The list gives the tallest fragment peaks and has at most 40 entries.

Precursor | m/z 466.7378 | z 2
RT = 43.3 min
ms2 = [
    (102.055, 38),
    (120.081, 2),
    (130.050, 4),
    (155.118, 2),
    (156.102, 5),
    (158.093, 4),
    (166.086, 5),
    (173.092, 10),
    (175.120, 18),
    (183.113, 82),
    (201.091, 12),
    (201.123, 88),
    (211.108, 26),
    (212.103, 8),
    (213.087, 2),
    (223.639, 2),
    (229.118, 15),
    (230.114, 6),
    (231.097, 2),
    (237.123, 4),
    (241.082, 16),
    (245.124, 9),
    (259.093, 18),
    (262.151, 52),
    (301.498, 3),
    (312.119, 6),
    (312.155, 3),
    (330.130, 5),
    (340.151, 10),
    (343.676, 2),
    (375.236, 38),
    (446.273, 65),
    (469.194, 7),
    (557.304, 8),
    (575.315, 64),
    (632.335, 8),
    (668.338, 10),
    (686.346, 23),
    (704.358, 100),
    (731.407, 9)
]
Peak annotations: 175.120 = y1 +R; 262.151 = y2 +S; 375.236 = y3 +L; 446.273 = y4 +A; 223.639 = y4^2; 575.315 = y5 +E; 704.358 = y6 +E; 229.118 = b2 +EV; 158.093 = y1-NH3; 245.124 = y2-NH3; 557.304 = y5-H2O; 686.346 = y6-H2O; 343.676 = y6-H2O^2; 211.108 = b2-H2O; 340.151 = b3-H2O; 469.194 = b4-H2O; 102.055 = a1; 201.123 = a2; 231.097 = EE-CO internal; 241.082 = EE-H2O internal; 259.093 = EE internal; 312.119 = EEA-H2O internal; 330.130 = EEA internal
Plausible peptides: {"EVEEALSR": "confident"}
Calculated monoisotopic mass: 931.4611 Da | Precursor error: -0.0 ppm | Matched intensity: 78% | Bonds covered: 6 of 7 | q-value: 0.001 | Observed mass: 931.461 Da | Stretches of unproven order: E1-V2

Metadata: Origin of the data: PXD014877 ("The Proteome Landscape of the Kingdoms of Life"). Sample conditions: organism: Gallus gallus; fraction: high-pH fraction 7. Protein digestion was performed with trypsin. Fragmentation: HCD; instrument: Q Exactive.